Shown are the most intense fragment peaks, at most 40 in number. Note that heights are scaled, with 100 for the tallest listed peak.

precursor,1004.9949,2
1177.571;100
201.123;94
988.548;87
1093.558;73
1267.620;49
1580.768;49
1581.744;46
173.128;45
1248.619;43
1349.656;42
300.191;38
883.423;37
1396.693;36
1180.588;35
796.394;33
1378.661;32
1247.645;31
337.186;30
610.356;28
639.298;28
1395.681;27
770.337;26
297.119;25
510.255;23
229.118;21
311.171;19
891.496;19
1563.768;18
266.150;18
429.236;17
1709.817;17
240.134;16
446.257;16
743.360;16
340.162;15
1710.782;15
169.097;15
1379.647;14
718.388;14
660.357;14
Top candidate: TVVEGQQSSPILMESFEK
Reliability: 99%
PTMs: none | Elemental formula: C87H141N21O31S | Precursor mass error: -3.5 ppm | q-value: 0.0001 | Neutral mass: 2007.975 Da
Identified fragments:
1177.571;100 <unassigned>
201.123;94 <b2>
988.548;87 <unassigned>
1093.558;73 <y9>
1267.620;49 <y11>
1580.768;49 <y14>
1581.744;46 <unassigned>
173.128;45 <a2>
1248.619;43 <unassigned>
1349.656;42 <unassigned>
300.191;38 <b3>
883.423;37 <y7>
1396.693;36 <y12 13C>
1180.588;35 <y10>
796.394;33 <unassigned>
1378.661;32 <y12-NH3>
1247.645;31 <unassigned>
337.186;30 <unassigned>
610.356;28 <unassigned>
639.298;28 <y5>
1395.681;27 <y12>
770.337;26 <y6>
297.119;25 <unassigned>
510.255;23 <y4>
229.118;21 <internal VE>
311.171;19 <unassigned>
891.496;19 <unassigned>
1563.768;18 <unassigned>
266.150;18 <unassigned>
429.236;17 <b4>
1709.817;17 <y15>
240.134;16 <unassigned>
446.257;16 <unassigned>
743.360;16 <unassigned>
340.162;15 <unassigned>
1710.782;15 <unassigned>
169.097;15 <unassigned>
1379.647;14 <unassigned>
718.388;14 <unassigned>
660.357;14 <unassigned>

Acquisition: Organism of origin: Arabidopsis thaliana. Peptides were produced with trypsin as the protease. Acquisition was done on Q Exactive Plus.